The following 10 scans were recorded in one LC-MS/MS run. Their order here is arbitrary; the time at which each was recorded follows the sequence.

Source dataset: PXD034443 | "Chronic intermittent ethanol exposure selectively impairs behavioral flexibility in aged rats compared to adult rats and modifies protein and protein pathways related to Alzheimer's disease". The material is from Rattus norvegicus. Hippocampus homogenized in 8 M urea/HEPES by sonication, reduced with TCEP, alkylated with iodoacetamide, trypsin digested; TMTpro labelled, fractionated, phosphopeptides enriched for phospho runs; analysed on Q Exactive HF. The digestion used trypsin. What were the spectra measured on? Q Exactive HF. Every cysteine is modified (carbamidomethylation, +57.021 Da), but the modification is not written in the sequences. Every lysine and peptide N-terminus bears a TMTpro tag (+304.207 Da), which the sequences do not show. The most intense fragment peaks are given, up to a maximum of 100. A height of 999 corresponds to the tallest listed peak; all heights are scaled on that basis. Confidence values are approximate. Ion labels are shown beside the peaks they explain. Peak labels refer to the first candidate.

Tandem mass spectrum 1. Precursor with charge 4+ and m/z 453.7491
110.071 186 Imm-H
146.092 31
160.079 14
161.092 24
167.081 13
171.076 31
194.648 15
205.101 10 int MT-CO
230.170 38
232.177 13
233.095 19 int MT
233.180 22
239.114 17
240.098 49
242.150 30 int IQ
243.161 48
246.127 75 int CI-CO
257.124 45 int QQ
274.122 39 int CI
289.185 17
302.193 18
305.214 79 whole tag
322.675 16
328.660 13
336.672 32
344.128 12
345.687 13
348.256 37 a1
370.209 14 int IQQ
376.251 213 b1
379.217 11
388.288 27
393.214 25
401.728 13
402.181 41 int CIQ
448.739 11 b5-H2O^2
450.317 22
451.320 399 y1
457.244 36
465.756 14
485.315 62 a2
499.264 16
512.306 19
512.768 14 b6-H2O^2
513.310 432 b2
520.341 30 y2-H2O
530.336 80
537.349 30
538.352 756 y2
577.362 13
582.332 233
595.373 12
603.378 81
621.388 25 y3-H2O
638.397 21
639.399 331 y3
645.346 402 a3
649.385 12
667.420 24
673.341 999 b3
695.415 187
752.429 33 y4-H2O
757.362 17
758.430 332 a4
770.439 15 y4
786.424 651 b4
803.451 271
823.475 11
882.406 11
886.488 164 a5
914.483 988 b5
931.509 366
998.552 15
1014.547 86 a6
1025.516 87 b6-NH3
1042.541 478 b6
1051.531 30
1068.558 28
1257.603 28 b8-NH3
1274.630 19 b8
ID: AHCIQQMTSK
Estimated confidence: 0.99
Eluted at 35.3 min

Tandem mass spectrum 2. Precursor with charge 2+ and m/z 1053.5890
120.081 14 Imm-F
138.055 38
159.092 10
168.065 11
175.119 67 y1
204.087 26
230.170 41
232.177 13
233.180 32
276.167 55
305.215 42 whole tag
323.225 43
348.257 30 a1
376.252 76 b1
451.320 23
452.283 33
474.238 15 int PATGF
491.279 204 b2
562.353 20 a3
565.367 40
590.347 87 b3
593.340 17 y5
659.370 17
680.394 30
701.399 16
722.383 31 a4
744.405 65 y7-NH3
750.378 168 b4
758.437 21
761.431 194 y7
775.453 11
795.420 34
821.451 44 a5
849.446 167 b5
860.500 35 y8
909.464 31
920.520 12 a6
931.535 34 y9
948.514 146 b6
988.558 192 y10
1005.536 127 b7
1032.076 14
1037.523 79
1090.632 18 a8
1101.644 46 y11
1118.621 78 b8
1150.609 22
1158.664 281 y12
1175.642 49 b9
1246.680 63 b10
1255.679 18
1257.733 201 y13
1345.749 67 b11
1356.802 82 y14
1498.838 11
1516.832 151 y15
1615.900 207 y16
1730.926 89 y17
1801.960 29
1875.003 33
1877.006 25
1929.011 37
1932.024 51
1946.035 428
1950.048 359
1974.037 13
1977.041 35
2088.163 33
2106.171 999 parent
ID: ADVCVVGIGAVPATGFLR
Estimated confidence: 0.99
Eluted at 90.8 min

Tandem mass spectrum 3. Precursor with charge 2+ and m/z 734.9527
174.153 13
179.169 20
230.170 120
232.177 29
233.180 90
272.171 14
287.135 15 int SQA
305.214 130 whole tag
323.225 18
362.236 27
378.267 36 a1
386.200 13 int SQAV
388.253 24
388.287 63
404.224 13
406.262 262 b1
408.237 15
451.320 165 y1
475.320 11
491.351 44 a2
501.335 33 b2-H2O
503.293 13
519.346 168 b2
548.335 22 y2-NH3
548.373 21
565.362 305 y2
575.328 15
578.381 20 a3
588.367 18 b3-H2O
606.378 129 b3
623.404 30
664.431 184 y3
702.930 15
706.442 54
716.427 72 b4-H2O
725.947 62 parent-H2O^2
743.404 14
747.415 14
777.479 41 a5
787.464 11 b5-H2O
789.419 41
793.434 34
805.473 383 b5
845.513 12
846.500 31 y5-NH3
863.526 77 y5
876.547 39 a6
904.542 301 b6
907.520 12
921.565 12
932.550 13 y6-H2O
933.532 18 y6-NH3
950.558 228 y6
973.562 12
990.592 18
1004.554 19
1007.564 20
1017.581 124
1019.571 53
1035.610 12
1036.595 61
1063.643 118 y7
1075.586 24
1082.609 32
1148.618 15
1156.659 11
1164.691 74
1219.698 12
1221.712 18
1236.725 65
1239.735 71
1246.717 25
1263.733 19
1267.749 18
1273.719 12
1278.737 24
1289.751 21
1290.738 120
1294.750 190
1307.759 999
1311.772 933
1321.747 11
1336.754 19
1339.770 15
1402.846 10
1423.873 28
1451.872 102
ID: TISQAVNK
Estimated confidence: 0.99
Eluted at 42.9 min

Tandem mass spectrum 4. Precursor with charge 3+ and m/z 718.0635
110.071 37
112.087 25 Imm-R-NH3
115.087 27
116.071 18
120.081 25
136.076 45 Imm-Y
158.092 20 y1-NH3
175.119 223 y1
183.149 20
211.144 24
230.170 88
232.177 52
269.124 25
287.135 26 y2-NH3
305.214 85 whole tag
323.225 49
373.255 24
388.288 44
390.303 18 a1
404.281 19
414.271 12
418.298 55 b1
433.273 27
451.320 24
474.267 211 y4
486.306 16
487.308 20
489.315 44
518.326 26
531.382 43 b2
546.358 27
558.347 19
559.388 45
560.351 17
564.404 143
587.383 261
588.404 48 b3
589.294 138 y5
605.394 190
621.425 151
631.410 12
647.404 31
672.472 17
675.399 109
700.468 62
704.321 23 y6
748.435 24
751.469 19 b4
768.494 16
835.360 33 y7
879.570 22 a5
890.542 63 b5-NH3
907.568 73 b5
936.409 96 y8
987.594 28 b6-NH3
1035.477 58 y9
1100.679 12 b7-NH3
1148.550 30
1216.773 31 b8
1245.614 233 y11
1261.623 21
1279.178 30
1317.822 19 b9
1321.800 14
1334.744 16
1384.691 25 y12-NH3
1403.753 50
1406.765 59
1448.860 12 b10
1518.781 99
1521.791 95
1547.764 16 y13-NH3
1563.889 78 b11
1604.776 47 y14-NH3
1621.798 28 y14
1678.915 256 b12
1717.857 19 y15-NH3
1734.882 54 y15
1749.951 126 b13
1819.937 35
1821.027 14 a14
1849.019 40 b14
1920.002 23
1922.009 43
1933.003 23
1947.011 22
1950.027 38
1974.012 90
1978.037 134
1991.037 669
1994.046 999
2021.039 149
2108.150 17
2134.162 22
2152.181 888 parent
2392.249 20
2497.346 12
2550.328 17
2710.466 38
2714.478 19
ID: LIGYRPLVTMDDAVER
Estimated confidence: 0.99
Eluted at 73.3 min

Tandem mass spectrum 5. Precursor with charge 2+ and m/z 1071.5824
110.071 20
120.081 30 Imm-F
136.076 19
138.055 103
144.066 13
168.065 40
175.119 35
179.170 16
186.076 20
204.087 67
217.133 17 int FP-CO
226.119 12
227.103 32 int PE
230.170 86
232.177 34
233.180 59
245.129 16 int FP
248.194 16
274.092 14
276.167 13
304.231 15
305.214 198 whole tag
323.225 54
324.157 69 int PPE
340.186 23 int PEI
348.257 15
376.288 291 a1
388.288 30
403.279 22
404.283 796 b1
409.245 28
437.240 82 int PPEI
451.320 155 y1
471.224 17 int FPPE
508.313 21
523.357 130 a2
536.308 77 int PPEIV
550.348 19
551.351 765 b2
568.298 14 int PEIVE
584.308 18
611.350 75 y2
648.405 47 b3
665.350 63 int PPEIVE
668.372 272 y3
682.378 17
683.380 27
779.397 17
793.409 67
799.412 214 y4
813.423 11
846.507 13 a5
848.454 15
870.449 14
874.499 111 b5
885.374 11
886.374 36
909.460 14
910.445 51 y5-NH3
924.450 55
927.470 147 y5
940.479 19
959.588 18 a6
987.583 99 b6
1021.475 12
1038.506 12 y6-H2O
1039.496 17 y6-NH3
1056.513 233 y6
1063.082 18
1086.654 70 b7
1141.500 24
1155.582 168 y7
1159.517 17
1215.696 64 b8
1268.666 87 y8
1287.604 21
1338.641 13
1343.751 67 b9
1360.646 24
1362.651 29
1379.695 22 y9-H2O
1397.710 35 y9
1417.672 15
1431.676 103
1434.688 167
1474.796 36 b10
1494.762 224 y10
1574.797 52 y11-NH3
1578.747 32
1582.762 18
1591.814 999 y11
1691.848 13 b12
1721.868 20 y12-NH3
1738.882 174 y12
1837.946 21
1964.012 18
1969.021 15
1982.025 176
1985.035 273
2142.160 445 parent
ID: VFPPEIVEQMGCK
Estimated confidence: 0.99
Eluted at 87.1 min

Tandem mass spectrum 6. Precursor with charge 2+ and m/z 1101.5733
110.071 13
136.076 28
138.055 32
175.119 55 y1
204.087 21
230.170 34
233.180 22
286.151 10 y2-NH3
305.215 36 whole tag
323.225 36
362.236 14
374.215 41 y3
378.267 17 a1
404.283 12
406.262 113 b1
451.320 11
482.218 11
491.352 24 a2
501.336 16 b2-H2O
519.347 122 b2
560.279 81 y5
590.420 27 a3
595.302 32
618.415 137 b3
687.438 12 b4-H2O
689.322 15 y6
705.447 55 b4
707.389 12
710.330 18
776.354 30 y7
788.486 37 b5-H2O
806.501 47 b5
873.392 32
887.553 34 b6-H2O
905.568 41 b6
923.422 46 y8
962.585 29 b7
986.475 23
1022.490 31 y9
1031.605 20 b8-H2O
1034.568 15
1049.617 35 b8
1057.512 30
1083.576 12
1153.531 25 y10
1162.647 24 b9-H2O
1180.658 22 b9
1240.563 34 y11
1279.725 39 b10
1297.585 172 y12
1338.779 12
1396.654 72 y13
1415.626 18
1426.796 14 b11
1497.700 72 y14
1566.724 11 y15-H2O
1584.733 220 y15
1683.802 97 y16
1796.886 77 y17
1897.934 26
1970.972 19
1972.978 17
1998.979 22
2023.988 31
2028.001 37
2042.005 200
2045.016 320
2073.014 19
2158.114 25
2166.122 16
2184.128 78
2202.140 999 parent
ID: TLVSTVGSMVFSEGEAQR
Estimated confidence: 0.99
Eluted at 88.2 min

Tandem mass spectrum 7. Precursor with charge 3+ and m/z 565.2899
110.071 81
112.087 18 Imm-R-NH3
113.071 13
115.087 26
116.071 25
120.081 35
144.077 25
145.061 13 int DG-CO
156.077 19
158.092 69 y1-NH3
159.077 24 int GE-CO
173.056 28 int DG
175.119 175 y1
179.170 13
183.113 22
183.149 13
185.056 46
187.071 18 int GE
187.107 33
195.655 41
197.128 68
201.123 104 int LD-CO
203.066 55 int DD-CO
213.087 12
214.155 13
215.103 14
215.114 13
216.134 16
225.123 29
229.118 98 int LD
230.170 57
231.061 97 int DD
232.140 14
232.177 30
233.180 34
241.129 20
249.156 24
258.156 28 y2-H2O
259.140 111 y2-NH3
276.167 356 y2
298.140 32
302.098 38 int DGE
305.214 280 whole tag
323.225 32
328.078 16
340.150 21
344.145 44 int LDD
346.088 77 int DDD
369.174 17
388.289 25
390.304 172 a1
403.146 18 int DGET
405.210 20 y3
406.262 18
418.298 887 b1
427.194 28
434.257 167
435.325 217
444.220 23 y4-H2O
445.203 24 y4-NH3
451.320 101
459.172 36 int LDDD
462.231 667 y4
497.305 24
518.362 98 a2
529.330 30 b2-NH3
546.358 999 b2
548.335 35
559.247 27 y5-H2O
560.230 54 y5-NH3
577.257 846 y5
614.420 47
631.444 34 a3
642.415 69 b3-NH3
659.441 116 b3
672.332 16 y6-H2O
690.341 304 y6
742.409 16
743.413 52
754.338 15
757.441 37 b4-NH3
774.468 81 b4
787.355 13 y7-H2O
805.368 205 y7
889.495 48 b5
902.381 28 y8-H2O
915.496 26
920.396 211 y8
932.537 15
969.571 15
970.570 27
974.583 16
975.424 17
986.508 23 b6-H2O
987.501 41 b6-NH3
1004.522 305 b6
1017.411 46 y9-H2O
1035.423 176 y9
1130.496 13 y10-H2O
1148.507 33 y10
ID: LQLDDDIDGETR
Estimated confidence: 0.99
Eluted at 62.2 min

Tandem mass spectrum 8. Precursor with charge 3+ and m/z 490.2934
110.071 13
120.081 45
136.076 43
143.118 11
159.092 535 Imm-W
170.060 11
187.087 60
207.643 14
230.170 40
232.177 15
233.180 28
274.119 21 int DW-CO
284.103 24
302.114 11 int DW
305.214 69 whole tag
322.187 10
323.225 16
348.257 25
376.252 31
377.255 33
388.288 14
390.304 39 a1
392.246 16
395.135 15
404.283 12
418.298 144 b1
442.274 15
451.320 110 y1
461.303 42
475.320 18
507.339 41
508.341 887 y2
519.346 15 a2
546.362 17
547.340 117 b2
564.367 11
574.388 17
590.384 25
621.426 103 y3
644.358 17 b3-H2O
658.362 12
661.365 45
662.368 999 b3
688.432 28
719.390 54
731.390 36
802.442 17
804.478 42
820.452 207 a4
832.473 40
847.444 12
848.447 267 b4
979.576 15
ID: LEDWLGK
Estimated confidence: 0.99
Eluted at 81.2 min

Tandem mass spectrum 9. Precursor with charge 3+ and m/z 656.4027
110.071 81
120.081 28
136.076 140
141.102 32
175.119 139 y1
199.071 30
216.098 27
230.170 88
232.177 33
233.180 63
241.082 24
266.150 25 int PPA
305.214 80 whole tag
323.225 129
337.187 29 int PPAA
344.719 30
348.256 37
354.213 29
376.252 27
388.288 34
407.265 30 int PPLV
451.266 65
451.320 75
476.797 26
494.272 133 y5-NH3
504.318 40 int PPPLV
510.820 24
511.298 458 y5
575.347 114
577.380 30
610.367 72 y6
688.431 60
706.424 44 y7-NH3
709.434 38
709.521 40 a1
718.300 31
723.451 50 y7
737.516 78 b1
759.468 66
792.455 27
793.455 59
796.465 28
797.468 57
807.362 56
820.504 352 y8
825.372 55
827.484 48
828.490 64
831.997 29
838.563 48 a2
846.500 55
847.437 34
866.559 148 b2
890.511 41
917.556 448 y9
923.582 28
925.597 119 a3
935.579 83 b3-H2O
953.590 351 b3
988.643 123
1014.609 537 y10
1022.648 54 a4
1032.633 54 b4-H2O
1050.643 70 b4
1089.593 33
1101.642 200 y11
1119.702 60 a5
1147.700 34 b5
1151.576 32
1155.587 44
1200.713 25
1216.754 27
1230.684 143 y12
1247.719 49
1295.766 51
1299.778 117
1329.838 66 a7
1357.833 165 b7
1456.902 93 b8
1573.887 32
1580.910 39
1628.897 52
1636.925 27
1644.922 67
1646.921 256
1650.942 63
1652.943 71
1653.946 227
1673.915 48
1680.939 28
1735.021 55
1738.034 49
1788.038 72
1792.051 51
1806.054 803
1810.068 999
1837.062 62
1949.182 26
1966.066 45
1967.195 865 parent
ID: KESPPPLVPPAAR
Estimated confidence: 0.99
Eluted at 48.4 min

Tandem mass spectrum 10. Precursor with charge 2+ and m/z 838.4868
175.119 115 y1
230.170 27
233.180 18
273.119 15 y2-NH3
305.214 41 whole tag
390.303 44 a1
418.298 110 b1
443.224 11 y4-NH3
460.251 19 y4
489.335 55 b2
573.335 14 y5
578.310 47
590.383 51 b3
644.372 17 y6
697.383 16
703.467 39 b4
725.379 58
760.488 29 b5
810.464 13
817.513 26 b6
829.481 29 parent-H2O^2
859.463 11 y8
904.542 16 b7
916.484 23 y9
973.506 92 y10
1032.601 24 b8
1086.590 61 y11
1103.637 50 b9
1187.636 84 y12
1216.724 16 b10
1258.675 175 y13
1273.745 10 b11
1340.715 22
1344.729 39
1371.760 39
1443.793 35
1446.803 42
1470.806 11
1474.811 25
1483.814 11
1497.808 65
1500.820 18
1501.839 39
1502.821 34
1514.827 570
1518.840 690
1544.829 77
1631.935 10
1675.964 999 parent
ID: LATLGGSQALGLDR
Estimated confidence: 0.99
Eluted at 72.7 min